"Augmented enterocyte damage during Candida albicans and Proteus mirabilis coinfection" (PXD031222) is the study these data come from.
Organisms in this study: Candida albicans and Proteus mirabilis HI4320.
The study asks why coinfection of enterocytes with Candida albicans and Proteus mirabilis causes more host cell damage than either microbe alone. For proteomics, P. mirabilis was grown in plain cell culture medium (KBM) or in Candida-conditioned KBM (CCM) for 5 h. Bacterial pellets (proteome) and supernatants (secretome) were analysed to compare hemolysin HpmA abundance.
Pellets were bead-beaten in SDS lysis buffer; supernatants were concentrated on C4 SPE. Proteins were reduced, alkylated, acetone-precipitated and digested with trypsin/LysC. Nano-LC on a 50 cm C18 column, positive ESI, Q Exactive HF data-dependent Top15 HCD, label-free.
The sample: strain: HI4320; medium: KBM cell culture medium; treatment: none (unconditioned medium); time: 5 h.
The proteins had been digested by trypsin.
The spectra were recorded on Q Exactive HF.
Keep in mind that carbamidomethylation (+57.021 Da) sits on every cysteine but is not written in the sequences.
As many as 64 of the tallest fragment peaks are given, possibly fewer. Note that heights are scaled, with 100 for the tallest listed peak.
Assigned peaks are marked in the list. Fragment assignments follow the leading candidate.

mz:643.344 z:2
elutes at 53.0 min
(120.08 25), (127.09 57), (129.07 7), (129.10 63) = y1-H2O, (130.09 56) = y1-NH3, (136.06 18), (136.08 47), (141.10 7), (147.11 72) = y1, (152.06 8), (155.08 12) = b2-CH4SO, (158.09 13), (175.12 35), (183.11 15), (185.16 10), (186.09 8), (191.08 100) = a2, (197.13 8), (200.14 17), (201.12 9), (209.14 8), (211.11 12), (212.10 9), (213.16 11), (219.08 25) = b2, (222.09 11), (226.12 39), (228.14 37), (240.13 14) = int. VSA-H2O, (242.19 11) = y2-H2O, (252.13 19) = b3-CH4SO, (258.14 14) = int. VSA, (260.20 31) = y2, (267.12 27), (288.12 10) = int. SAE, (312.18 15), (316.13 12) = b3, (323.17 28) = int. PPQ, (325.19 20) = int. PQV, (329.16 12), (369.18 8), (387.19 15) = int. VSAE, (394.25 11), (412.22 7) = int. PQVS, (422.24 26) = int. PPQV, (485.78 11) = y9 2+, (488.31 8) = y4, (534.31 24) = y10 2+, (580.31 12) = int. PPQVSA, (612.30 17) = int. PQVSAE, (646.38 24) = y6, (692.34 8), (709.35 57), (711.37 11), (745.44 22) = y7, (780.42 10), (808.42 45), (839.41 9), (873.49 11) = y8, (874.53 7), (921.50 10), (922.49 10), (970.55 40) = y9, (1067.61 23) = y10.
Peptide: M(ox)APPQVSAEVLK
How sure: near certain
PTMs: oxidation on M1 | Theoretical neutral mass: 1284.6748 Da | Share of listed intensity explained: 53% | Bonds covered: 8 of 11 | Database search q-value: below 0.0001 | Protein match: Chaperone protein DnaK (dnaK, B4F2V5) | Position in protein: 110-121 | Taxon: Proteus mirabilis | Observed mass: 1284.673 Da | Residues whose order the peaks leave open: M1-A2, S7-A8, E9-V10